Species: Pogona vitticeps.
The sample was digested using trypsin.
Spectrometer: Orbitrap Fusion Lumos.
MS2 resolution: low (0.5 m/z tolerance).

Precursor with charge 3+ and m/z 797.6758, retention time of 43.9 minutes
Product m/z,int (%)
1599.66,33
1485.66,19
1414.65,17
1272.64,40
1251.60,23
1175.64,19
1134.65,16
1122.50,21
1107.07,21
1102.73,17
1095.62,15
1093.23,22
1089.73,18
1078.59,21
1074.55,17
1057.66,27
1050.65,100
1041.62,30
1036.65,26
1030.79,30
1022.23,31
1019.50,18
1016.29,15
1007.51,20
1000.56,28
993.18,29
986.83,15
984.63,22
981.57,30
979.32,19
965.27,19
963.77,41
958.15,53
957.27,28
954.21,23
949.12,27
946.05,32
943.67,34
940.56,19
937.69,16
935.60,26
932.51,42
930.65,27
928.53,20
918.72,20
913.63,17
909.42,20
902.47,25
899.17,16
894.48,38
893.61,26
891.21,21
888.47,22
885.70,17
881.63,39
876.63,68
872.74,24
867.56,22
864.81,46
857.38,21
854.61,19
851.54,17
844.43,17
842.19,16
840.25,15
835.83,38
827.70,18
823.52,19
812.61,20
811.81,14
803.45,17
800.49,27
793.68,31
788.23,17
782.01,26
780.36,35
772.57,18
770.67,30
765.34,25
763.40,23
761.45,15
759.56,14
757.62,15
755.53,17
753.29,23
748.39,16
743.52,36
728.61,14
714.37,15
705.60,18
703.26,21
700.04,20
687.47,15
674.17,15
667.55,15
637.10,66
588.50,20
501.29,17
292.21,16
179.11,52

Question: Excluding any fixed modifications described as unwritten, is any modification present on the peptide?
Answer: Yes. Present: carbamidomethylation on C23.

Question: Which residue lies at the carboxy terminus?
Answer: C (cysteine).

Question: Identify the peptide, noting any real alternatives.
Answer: ADGSAVPGSRVHEEDDEYAGGLC(cam) (99%)

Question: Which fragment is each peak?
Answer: y1 at 179.11, y2 at 292.21, b6 at 501.29, b16^2 at 811.81, b17-18^2 at 867.56, b17^2 at 876.63, y17^2 at 946.05, b18-18^2 at 949.12, b18^2 at 958.15, b19-18^2 at 984.63, b20^2 at 1022.23, b21-18^2 at 1041.62, b21^2 at 1050.65, y20^2 at 1074.55, b22^2 at 1107.07, b12 at 1134.65

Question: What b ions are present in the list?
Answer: b6, b12, b16, b17, b18, b20, b21 and b22.

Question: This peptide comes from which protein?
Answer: Gamma-soluble NSF attachment protein (NAPG, A0A6J0TSN5), residues 292 to 314.

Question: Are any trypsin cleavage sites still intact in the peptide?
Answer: The enzyme failed to cut after R10, giving a count of 1.

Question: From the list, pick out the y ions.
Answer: y1, y2, y17 and y20.